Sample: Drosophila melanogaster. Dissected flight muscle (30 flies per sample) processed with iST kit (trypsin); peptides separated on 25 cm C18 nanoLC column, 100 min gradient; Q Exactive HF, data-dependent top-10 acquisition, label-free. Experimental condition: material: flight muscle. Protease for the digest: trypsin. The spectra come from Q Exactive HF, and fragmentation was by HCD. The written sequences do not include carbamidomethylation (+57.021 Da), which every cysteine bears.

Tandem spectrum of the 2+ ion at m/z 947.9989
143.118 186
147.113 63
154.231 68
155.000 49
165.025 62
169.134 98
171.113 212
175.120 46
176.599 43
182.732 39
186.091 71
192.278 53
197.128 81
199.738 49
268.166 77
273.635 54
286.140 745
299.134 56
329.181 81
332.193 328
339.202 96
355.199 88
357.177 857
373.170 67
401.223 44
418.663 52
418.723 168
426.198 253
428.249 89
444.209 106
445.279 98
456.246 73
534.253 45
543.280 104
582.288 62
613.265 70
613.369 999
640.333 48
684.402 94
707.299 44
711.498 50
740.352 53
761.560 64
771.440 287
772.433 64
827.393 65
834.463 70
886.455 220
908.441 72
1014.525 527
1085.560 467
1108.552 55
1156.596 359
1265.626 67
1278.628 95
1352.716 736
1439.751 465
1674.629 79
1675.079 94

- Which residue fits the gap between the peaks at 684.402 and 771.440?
  Observed difference: 87.038. Matching residue: serine (S). Residue mass: 87.032.

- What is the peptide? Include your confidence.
    AVDAVSPVAAGADSAPAIGQK (99%)

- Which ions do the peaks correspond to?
  143.118: a(2) | 147.113: y(1) | 169.134: int PV-CO | 171.113: b(2) | 197.128: int PV | 268.166: int PVA | 286.140: b(3) | 329.181: a(4) | 332.193: y(3) | 339.202: int PVAA | 355.199: int AVSP | 357.177: b(4) | 373.170: int DAVS | 428.249: y(4)-NH3 | 445.279: y(4) | 456.246: b(5) | 543.280: b(6) | 613.369: y(6) | 640.333: b(7) | 684.402: y(7) | 771.440: y(8) | 886.455: y(9) | 1014.525: y(11) | 1085.560: y(12) | 1156.596: y(13) | 1352.716: y(15) | 1439.751: y(16)

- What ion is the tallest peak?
  The peak at m/z 613.369 is y(6): the last 6 residues (PAIGQK), charge 1+.